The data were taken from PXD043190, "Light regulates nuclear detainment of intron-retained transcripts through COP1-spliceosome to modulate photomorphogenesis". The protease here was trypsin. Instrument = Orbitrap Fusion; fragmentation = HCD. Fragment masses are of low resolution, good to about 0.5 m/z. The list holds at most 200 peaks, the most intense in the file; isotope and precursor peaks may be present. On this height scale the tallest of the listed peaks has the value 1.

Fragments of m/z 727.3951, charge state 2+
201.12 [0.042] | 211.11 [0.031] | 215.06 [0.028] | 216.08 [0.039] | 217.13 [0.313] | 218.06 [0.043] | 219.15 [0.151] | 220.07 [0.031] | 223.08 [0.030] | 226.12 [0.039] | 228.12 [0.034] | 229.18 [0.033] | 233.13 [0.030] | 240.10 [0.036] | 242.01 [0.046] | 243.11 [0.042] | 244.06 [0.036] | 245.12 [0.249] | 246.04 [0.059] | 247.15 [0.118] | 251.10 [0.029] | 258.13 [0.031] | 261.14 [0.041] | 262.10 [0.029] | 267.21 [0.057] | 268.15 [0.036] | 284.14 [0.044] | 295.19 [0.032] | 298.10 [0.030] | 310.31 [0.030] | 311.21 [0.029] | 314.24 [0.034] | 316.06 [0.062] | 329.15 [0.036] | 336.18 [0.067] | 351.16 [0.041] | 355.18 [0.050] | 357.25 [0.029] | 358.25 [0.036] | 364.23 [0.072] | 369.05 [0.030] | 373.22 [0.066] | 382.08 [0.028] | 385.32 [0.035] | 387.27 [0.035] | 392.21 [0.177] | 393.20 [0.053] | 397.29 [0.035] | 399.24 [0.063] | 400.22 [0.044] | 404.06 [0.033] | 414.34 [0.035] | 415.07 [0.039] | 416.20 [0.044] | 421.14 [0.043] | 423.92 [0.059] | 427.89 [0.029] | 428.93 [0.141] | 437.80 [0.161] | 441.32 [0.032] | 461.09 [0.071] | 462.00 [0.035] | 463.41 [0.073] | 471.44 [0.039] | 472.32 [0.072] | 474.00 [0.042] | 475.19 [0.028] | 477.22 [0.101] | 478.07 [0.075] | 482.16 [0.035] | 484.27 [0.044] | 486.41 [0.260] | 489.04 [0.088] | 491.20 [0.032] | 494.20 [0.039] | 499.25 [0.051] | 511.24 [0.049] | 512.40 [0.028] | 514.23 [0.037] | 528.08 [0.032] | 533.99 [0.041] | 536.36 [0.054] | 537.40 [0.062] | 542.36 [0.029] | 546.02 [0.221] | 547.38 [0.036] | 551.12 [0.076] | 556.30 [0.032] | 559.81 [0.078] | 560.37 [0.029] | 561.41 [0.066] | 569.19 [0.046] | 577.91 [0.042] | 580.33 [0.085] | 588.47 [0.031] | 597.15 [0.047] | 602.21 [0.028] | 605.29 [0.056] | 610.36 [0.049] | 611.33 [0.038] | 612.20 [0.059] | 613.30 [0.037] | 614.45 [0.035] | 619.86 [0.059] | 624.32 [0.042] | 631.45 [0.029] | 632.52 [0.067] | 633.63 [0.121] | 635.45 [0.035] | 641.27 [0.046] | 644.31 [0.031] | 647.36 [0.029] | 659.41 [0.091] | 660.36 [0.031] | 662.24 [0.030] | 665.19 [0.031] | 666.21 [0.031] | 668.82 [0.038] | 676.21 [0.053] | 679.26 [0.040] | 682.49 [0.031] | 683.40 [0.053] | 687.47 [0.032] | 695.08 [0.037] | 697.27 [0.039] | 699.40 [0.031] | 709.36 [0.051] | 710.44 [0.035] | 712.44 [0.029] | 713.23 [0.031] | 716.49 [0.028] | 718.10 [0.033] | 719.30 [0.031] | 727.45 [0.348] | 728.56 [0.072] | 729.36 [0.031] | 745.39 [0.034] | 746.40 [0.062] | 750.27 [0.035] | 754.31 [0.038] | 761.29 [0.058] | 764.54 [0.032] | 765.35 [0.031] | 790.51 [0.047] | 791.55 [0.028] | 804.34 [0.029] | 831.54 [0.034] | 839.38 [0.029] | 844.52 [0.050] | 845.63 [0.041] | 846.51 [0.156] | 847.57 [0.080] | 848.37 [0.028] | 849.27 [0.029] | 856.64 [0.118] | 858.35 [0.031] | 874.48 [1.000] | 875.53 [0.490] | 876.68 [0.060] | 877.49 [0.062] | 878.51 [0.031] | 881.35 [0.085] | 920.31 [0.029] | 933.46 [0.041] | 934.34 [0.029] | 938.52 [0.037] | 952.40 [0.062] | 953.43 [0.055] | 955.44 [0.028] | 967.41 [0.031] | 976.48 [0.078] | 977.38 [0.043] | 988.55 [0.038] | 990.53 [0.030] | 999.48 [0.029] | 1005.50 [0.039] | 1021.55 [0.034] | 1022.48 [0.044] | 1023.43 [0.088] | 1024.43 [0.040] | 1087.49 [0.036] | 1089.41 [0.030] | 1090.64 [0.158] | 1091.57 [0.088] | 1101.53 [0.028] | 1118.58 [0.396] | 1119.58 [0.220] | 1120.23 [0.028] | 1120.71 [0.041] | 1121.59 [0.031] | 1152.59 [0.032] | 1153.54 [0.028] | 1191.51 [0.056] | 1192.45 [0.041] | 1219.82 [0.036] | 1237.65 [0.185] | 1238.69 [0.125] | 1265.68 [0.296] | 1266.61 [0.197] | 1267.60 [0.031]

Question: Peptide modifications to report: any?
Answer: None.

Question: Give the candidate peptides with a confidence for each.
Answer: IERFLSQPFFVA, confident, 99%

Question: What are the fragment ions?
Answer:
336.18 y3
399.24 b3
437.80 b7^2
486.41 b8^2
580.33 y5
633.63 b10^2
659.41 b5
660.36 b5 M+1
746.40 b6
846.51 a7
874.48 b7
875.53 b7 M+1
1090.64 a9
1101.53 b9-NH3
1118.58 b9
1119.58 b9 M+1
1237.65 a10
1265.68 b10
1266.61 b10 M+1

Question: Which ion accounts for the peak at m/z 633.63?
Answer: The signal at m/z 633.63 is annotated b10^2: the first 10 residues (IERFLSQPFF), charge 2+.

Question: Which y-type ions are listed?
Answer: y3 and y5.

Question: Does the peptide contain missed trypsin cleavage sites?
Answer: Missed cleavages: 1; C-terminal to R3.

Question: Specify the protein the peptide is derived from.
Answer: ATP synthase subunit beta, chloroplastic (atpB, P19366), residues 427 to 438.